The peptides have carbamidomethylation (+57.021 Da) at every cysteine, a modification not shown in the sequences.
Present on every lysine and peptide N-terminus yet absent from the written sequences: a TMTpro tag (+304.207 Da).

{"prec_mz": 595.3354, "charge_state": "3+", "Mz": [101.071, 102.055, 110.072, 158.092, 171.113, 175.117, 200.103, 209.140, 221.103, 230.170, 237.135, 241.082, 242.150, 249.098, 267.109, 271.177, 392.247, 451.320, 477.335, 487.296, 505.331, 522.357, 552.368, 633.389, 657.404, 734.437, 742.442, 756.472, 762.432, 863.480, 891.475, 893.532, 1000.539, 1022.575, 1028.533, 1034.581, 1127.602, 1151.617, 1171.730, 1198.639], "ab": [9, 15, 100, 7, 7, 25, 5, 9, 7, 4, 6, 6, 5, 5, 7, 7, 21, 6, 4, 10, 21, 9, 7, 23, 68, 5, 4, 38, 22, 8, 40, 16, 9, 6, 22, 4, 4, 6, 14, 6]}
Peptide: SLQEEHVAVAQLR [firm]
Mods: only the fixed ones
Precursor error: -3.9 ppm
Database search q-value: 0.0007
From protein: Plectin (PLEC, Q15149)
Taxon: Homo sapiens
Observed mass: 1782.984 Da
Explained peaks: 175.12 is y1 | 487.30 is y4 | 657.40 is y6 | 756.47 is y7 | 893.53 is y8 | 1022.58 is y9 | 1151.62 is y10 | 392.25 is b1 | 505.33 is b2 | 633.39 is b3 | 762.43 is b4 | 891.48 is b5 | 1028.53 is b6 | 1127.60 is b7 | 1198.64 is b8 | 158.09 is y1-NH3 | 271.18 is y2-NH3 | 477.34 is a2 | 734.44 is a4 | 863.48 is a5 | 1000.54 is a6 | 171.11 is int(VA) | 200.10 is int(AQ) | 209.14 is int(HV-CO) | 237.14 is int(HV) | 242.15 is int(LQ) | 249.10 is int(EH-H2O) | 267.11 is int(EH) | 101.07 is imm(Q) | 102.06 is imm(E) | 110.07 is imm(H)

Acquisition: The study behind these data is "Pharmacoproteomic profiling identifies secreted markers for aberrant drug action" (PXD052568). The sample was sourced from Homo sapiens. Secretome or cell samples prepared by SP3 with trypsin/LysC digestion, TMT or TMTpro labelling, and high-pH reversed-phase fractionation. Nano-LC C18 (50 cm) separation, data-dependent HCD on Q Exactive or Orbitrap Fusion Lumos. Sample details: strain: HepaRG. Protease: trypsin.